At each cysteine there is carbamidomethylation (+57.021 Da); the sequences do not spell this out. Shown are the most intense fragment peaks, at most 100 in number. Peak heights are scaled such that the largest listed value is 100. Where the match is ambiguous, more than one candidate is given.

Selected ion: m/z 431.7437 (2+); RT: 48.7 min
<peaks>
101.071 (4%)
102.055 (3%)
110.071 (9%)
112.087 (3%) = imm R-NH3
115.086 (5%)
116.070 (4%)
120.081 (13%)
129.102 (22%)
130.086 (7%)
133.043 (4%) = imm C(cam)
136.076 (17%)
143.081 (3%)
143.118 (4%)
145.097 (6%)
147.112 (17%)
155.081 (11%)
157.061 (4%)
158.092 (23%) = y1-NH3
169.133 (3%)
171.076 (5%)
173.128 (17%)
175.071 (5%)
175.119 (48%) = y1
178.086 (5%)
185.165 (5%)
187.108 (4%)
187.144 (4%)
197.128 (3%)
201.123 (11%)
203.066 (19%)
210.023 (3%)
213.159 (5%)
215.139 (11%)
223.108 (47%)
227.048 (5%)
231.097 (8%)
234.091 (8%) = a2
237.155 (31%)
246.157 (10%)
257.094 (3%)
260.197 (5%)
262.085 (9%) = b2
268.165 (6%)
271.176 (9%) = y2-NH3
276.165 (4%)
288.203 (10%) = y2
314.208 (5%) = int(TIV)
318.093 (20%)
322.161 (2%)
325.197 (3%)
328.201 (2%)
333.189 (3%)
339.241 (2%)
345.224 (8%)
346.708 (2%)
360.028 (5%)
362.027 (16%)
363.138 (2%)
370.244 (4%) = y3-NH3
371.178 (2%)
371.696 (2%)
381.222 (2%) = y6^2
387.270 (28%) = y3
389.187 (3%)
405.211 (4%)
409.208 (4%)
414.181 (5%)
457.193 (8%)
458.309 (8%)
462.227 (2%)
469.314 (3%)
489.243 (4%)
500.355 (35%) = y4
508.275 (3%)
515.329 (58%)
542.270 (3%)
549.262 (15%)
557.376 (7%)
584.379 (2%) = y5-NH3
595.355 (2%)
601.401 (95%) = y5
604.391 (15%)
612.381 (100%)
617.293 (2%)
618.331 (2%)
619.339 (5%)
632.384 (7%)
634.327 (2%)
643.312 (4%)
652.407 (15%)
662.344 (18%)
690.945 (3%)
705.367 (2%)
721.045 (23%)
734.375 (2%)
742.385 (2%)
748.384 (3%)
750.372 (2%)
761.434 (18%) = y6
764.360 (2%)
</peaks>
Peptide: TCTIVLR
How sure: firm
Also possible: none
Molecular formula: C36H67N11O11S
Mass error: -1.6 ppm
Matched intensity: 29%
Backbone bonds with an ion: 6 of 6
Protein: T-complex protein 1 subunit eta (g.26157, A0A1B6F0B1)
Observed mass: 861.473 Da

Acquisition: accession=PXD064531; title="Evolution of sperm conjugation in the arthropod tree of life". Recorded for this sample: organism: Cuerna striata; material: spermatostyles (pooled from several males); extract: SDS-PAGE gel slice, in-gel tryptic digest; fraction: gel slice 2. The peptides come from proteins digested with trypsin. What were the spectra measured on? Orbitrap Fusion Lumos.